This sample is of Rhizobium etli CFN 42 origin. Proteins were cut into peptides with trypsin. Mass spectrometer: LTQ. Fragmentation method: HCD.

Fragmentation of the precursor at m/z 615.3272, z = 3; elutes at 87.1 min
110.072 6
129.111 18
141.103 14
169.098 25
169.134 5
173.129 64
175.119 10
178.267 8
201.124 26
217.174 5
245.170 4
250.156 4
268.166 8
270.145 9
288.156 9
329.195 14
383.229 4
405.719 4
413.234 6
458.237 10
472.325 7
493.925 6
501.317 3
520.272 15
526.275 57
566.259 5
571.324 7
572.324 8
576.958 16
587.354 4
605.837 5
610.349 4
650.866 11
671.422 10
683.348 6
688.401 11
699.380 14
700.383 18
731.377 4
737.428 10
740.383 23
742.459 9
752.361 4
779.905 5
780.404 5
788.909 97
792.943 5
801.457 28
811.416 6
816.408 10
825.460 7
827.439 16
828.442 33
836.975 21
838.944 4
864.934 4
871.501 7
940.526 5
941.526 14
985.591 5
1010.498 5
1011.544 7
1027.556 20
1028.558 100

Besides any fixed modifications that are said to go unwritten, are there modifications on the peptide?
None to report.

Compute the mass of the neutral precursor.
Taking the proton mass 1.00728 off the m/z and then multiplying by 3 gives 1842.960 Da.

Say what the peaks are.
{"y1 +R": 175.119, "y4 +LAL": 472.325, "y5 +D": 587.354, "y6 +T": 688.401, "y7 +H": 825.460, "y7^2+": 413.234, "y13^2+": 740.383, "y14^2+ +P": 788.909, "y14^3+": 526.275, "b2 +AP": 169.098, "b3 +V": 268.166, "y12-NH3^2+": 683.348, "y13-H2O^2+": 731.377, "y14-H2O^2+": 779.905, "y14-NH3^2+": 780.404, "b3-H2O": 250.156, "b6-H2O": 572.324, "b7-H2O": 700.383, "a2": 141.103, "internal PPQQD": 566.259, "imm H": 110.072}

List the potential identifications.
APVPPQQDSVHTDLALR (prob. 0.99)